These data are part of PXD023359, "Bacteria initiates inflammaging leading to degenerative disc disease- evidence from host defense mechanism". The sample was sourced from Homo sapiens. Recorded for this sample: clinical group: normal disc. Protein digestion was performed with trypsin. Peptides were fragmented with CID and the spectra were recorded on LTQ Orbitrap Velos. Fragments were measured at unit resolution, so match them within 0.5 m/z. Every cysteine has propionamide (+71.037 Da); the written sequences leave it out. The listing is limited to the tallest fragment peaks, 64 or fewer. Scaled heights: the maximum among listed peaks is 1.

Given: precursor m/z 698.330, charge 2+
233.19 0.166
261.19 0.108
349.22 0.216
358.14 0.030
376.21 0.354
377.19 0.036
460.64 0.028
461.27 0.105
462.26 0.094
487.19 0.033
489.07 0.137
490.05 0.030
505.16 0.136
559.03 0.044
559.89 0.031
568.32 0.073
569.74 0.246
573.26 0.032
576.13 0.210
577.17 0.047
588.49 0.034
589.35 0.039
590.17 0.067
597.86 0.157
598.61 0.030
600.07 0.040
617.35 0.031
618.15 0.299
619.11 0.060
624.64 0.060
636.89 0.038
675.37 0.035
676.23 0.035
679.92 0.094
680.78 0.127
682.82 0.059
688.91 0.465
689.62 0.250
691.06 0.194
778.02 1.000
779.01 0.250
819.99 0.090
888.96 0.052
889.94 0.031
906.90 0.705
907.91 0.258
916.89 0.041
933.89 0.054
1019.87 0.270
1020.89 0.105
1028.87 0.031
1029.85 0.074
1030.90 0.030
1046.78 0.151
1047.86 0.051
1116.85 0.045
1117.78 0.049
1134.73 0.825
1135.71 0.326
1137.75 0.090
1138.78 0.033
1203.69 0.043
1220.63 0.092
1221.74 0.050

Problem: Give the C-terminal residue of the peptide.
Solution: R, arginine.

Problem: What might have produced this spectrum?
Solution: FIDLESDNLCR (prob. 0.99)

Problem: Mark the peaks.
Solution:
349.22: y2
576.13: y4
691.06: y5
778.02: y6
568.32: y9++
261.19: b2
376.21: b3
489.07: b4
618.15: b5
358.14: b3-H2O
233.19: a2
461.27: a4
688.91: precursor-H2O++
377.19: b3 isotope
490.05: b4 isotope
577.17: y4 isotope
619.11: b5 isotope
779.01: y6 isotope

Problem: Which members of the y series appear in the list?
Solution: y2, y4, y5, y6 and y9.

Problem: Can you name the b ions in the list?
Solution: b2, b3, b4 and b5.